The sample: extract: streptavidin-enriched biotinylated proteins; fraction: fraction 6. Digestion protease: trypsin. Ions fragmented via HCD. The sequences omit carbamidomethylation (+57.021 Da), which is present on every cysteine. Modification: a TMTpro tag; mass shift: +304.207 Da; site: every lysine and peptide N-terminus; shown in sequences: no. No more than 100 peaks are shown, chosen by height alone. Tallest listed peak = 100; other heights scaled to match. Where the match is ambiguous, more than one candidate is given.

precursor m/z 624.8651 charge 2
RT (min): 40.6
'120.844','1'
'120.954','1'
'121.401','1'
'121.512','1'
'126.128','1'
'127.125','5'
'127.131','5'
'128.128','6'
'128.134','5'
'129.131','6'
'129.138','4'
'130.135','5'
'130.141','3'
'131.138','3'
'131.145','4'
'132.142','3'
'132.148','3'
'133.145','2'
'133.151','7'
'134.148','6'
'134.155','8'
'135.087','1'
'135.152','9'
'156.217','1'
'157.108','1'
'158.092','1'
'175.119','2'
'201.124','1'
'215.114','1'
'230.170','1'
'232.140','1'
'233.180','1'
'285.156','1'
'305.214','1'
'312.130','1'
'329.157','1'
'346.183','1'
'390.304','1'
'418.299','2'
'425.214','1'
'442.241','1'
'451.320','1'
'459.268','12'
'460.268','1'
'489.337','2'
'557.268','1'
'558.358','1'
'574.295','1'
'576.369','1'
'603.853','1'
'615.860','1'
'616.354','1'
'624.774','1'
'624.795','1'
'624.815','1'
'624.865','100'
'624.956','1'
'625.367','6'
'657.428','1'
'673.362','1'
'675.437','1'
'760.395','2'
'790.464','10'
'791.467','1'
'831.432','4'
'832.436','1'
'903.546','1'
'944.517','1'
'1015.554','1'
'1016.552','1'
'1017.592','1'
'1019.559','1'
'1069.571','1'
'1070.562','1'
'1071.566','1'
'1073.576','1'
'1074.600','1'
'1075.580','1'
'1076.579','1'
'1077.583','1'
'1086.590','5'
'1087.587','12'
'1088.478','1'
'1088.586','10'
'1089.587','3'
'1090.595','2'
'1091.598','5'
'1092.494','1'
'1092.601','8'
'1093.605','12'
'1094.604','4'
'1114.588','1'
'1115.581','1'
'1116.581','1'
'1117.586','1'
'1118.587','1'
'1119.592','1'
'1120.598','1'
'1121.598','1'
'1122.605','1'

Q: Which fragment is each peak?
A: 175.119 y1+, 232.140 y2+, 346.183 y3+, 459.268 y4+, 574.295 y5+, 673.362 y6+, 760.395 y7+, 831.432 y8+, 418.299 b1+, 489.337 b2+, 576.369 b3+, 675.437 b4+, 790.464 b5+, 903.546 b6+, 1017.592 b7+, 157.108 y1-H2O+, 158.092 y1-NH3+, 215.114 y2-NH3+, 329.157 y3-NH3+, 442.241 y4-NH3+, 557.268 y5-NH3+, 558.358 b3-H2O+, 657.428 b4-H2O+, 390.304 a1+, 615.860 parent-H2O++, 616.354 parent-NH3++, 624.865 parent++, 285.156 internal LNG, 305.214 tag ion, 126.128 reporter ion, 127.125 reporter ion, 127.131 reporter ion, 128.128 reporter ion, 128.134 reporter ion, 129.131 reporter ion, 129.138 reporter ion, 130.135 reporter ion, 130.141 reporter ion, 131.138 reporter ion, 131.145 reporter ion, 132.142 reporter ion, 132.148 reporter ion, 133.145 reporter ion, 133.151 reporter ion, 134.148 reporter ion, 134.155 reporter ion, 135.152 reporter ion, 460.268 y4+ iso1, 625.367 parent++ iso1, 791.467 b5+ iso1, 832.436 y8+ iso1

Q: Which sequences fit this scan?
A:
1. LASVDLNGR	0.99

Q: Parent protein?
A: Neurexin-3 (Nrxn3, Q6P9K9), residues 1019 to 1027 (shared; other genes: 4).

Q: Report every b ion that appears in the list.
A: b1, b2, b3, b4, b5, b6 and b7.

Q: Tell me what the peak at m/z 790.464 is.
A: m/z 790.464 = b5+; the first 5 residues (LASVD), charge 1+.